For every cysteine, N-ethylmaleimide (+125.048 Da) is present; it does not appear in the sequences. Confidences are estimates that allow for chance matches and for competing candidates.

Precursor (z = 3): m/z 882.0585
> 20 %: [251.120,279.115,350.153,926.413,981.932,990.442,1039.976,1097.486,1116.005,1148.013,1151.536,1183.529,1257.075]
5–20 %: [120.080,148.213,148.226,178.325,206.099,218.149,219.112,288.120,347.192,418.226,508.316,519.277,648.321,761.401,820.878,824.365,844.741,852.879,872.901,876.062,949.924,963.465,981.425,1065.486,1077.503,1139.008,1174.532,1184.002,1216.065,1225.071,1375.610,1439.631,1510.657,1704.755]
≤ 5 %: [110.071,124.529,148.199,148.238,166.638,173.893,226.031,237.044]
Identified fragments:
218.149  y(2)
347.192  y(3)
418.226  y(4)
519.277  y(5)
648.321  y(6)
761.401  y(7)
963.465  y(9)
1077.503  y(10)
1439.631  y(14)
1510.657  y(15)
824.365  y(16)²⁺
1704.755  y(17)
852.879  y(17)²⁺
926.413  y(18)²⁺
990.442  y(19)²⁺
1039.976  y(20)²⁺
1097.486  y(21)²⁺
1148.013  y(22)²⁺
1183.529  y(23)²⁺
1257.075  y(24)²⁺
279.115  b(2)
350.153  b(3)
820.878  y(17)-CH4SO²⁺
981.425  y(19)-H2O²⁺
981.932  y(19)-NH3²⁺
1065.486  y(21)-CH4SO²⁺
1116.005  y(22)-CH4SO²⁺
1139.008  y(22)-H2O²⁺
1151.536  y(23)-CH4SO²⁺
1174.532  y(23)-H2O²⁺
1225.071  y(24)-CH4SO²⁺
251.120  a(2)
876.062  p-H2O³⁺
219.112  int(FA)
288.120  int(ATD)
110.071  Imm-H
120.080  Imm-F
Proposed peptides:
- MFATDVQFGHAGSM(ox)ANSDLETAEAK: firm
PTMs: oxidation on M14; Explained intensity: 84%; Backbone bonds with an ion: 19 of 24; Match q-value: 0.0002; Stretches of unproven order: G12-A15, S17-D18, A24-K25

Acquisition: Species in the dataset: Yarrowia lipolytica and Rhodotorula toruloides. Sample details: strain: IFO0880; material: cells; method: label-free data-dependent acquisition, Orbitrap Fusion Lumos. The protein sample was treated with trypsin for digestion. Dissociation method: HCD.